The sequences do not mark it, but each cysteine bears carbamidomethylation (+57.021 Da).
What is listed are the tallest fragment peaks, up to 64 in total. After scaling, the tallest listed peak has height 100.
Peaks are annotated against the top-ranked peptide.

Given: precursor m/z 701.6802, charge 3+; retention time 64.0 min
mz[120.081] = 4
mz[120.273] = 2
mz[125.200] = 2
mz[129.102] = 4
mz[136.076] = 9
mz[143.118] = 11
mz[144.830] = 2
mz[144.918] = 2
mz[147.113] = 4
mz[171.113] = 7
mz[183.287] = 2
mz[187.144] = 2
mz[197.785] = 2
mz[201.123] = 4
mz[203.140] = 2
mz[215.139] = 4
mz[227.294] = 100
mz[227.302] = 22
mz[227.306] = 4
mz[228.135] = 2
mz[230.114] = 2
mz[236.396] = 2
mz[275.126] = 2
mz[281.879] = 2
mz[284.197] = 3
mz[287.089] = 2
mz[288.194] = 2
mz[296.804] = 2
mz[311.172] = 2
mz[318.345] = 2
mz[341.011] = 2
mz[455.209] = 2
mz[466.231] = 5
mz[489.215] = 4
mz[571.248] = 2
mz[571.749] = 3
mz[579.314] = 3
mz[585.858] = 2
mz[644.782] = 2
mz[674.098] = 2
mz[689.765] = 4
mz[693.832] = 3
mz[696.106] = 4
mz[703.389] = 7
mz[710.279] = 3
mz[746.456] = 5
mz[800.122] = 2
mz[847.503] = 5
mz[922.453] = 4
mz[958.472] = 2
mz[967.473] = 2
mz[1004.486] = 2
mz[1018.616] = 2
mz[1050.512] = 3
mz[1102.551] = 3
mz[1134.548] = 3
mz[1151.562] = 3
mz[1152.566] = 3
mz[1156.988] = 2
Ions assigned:
- y1-H2O, 129.102
- imm Y, 136.076
- a2, 143.118
- y1, 147.113
- b2, 171.113
- b3, 284.197
- y3, 466.231
- y4, 579.314
- y7, 922.453
- y8, 1050.512
- y9, 1151.562
- y9 iso1, 1152.566
Suggested sequence: AVIGSTYM(+15.99)LTQDEVLW(+3.99)EK
Posterior probability: 40%

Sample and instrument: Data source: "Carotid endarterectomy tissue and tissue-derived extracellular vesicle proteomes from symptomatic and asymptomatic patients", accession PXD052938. Sampled organism(s): Homo sapiens. Peptides were produced with trypsin as the protease. Mass spectrometer Orbitrap Exploris 480, fragmentation HCD.